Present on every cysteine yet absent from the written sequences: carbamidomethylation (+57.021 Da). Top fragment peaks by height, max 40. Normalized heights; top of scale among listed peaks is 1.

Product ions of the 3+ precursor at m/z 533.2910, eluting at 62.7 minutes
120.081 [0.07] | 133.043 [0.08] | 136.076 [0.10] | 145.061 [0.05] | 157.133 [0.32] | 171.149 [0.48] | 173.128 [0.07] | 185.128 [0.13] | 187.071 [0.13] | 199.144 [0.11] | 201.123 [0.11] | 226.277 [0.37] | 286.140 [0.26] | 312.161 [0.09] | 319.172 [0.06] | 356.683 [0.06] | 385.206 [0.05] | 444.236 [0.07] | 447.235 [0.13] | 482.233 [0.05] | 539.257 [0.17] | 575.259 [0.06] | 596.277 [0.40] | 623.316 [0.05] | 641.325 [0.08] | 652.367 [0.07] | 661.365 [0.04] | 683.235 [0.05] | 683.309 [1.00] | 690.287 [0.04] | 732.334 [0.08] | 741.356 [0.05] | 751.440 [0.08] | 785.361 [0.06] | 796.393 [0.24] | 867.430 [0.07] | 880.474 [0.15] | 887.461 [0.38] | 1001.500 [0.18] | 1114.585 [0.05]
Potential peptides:
* VVGEVINPETIHYK: 0.99
Monoisotopic mass: 1596.8512 Da; Mass error: +0.0 ppm; Intensity explained: 31%; Bond coverage: 7 of 13; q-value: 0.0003; Precursor neutral mass: 1596.851 Da
Matched peaks: 171.15 (a2+) | 887.46 (y7+) | 286.14 (internal-VGE) | 1001.50 (y8+) | 447.24 (y3+) | 199.14 (b2+) | 136.08 (imm Y) | 444.24 (y7++) | 1114.59 (y9+) | 385.21 (b4+) | 741.36 (internal-PETIHY) | 661.37 (y5+)

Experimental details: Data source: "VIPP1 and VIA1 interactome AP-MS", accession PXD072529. The study covers Synechocystis sp. PCC 6803 and Chlamydomonas reinhardtii. Conditions of this sample: extract: co-immunoprecipitation eluate, in-gel trypsin digest. Proteins were cut into peptides with trypsin. Fragmented by HCD.